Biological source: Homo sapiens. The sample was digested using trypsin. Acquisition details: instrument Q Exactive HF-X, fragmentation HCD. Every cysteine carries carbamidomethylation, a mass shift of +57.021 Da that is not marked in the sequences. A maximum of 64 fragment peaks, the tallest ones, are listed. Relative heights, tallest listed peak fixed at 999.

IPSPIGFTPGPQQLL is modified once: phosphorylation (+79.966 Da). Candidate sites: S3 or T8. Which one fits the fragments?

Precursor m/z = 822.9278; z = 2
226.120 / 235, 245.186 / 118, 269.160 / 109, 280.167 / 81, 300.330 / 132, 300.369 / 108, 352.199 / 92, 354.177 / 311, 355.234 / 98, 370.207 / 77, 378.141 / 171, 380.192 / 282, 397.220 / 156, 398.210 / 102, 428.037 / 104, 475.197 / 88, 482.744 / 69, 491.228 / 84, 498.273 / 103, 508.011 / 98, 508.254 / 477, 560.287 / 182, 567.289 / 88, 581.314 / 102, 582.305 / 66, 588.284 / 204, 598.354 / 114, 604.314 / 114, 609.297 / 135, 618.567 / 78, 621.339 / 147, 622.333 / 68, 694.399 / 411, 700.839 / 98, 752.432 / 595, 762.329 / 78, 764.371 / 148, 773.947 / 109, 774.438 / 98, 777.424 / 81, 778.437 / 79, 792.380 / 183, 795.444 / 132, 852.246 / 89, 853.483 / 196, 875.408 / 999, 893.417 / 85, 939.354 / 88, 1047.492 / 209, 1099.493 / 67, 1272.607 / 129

What is seen for b5 at 588.284, b7 at 792.380 and y8 at 853.483 fits S3 and does not fit T8. S3 bears the modification, and the peptide is IPS[+79.9663]PIGFTPGPQQLL.

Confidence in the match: confident
Marked peaks: 226.120 -> int. PQ; 245.186 -> y2; 280.167 -> b3-H3PO4; 354.177 -> int. PQQ; 355.234 -> y3-H2O; 370.207 -> int. QQL; 378.141 -> b3; 380.192 -> int. PGPQ; 475.197 -> b4; 508.254 -> int. PGPQQ; 560.287 -> a5; 588.284 -> b5; 598.354 -> y5; 621.339 -> int. PGPQQL; 694.399 -> b7-H3PO4; 752.432 -> y7; 764.371 -> a7; 773.947 -> p-H3PO4²⁺; 792.380 -> b7; 795.444 -> b8-H3PO4; 853.483 -> y8; 875.408 -> b8-H2O; 893.417 -> b8; 1047.492 -> b10; 1272.607 -> b12